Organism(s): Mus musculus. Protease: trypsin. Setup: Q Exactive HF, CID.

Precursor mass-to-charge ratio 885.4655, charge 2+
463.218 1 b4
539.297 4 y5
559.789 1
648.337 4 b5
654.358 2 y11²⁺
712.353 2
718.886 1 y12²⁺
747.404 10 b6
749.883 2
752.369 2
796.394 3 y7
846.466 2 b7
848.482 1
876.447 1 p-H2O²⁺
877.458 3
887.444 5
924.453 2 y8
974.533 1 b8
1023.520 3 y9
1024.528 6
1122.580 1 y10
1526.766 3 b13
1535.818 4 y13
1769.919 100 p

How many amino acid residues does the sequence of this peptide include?
15 residues.

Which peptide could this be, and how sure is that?
SFVEK[Carbamidomethyl]VVQEQGTHPK, high

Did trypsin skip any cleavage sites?
Zero missed sites.

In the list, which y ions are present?
y5, y7, y8, y9, y10, y11, y12 and y13.

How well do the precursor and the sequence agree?
The calculated m/z is 885.4627, so the error is +3.2 ppm.